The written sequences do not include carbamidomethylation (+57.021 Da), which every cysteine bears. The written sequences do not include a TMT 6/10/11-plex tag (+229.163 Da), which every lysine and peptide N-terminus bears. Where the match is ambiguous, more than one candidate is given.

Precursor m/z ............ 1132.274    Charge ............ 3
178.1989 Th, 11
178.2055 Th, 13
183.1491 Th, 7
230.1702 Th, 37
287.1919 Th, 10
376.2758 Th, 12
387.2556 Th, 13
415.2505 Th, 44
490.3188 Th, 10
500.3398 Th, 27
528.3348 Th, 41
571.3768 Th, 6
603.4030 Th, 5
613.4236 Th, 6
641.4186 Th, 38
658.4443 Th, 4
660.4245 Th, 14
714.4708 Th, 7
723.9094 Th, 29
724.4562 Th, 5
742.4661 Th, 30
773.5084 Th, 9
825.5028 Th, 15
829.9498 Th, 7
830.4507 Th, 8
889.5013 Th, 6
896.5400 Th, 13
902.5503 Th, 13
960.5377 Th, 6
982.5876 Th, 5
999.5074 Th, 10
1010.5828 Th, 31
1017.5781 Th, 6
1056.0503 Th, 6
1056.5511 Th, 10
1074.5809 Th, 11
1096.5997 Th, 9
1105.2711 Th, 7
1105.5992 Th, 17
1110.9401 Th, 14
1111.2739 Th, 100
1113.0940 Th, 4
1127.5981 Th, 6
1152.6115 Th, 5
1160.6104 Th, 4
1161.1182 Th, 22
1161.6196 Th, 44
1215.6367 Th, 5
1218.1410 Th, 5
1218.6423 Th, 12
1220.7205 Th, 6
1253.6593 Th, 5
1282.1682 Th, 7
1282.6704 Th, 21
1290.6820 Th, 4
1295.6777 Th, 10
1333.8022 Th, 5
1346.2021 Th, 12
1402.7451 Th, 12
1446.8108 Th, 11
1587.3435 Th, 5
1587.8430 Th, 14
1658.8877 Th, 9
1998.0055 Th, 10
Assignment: GQILTM(+15.99)ANPIIGN(-17.03)GGAPDTTARDELGLNK (70%) / other (30%)
Peak assignments: cleaved tag 230.1702, b1 287.1919, y1 376.2758, y5 2+ 387.2556, b2 415.2505, y2 490.3188, a3 500.3398, b3 528.3348, y3 603.4030, a4 613.4236, b4 641.4186, y4 660.4245, a5 714.4708, y11 2+ 723.9094, b5-H2O 724.4562, b5 742.4661, y5 773.5084, b6-CH4SO 825.5028, y13 2+ 829.9498, y13 2+ isotope 830.4507, b6 889.5013, b7-CH4SO 896.5400, y6 902.5503, b7 960.5377, y18 2+ 999.5074, b8-CH4SO 1010.5828, y7 1017.5781, y19 2+ 1056.0503, y19 2+ isotope 1056.5511, b8 1074.5809, prec-CH4SO 3+ 1110.9401, y21-NH3 2+ 1152.6115, y21 2+ 1161.1182, y21 2+ isotope 1161.6196, y22 2+ 1218.1410, y22 2+ isotope 1218.6423, b10-CH4SO 1220.7205, y23 2+ 1253.6593, b11-CH4SO 1333.8022, y11 1446.8108, y13 1658.8877, y18 1998.0055

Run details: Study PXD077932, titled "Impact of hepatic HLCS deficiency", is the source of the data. Derived from Mus musculus. Experimental condition: run type: fraction series; material: liver; genotype: Hlcs floxed; time: 24 h fasted; tmt mix: eGFP-injected control and iCre-injected Hlcs liver knockout; fraction: 8. The peptides result from digestion with trypsin. For these measurements the instrument was Orbitrap Fusion Lumos and fragmentation was done by HCD.